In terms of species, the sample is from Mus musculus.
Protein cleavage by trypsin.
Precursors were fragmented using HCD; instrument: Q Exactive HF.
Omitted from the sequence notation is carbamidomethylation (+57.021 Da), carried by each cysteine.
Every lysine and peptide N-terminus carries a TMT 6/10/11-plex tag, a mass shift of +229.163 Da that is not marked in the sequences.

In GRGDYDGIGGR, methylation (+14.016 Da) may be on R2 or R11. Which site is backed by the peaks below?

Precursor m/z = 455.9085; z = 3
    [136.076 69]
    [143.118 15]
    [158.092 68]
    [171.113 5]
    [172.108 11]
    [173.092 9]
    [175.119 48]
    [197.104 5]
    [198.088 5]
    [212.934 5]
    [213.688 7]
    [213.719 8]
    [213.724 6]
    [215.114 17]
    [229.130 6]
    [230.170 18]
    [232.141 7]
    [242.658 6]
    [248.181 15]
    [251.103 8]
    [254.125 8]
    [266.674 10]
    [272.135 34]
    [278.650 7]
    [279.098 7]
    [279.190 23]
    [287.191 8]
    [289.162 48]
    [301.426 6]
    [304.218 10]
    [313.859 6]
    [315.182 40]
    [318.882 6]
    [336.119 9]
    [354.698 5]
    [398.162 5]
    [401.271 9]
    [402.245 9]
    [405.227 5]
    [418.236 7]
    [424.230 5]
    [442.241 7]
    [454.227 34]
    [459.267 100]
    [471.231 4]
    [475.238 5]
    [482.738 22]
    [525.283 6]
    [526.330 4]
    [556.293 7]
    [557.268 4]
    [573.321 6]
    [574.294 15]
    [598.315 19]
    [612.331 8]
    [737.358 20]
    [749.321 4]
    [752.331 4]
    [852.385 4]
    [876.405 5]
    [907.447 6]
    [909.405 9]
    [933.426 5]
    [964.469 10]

There is a fit between y1 at 175.119, y3 at 289.162 and y5 at 459.267 and R2, and none between y1 at 175.119, y3 at 289.162 and y5 at 459.267 and R11. The site is R2: GR[Methyl]GDYDGIGGR.

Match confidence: very likely
Fragment ions: {"175.12": "y1", "232.14": "y2", "289.16": "y3", "402.25": "y4", "459.27": "y5", "574.29": "y6", "737.36": "y7", "852.39": "y8", "909.41": "y9", "287.19": "b1", "315.18": "b4²⁺", "907.45": "b6", "454.23": "b6²⁺", "964.47": "b7", "482.74": "b7²⁺", "158.09": "y1-NH3", "215.11": "y2-NH3", "272.14": "y3-NH3", "442.24": "y5-NH3", "557.27": "y6-NH3", "612.33": "b4-NH3", "143.12": "internal GI-CO", "171.11": "internal GI", "251.10": "internal DY-CO", "279.10": "internal DY", "336.12": "internal GDY", "136.08": "immonium Y", "230.17": "whole tag"}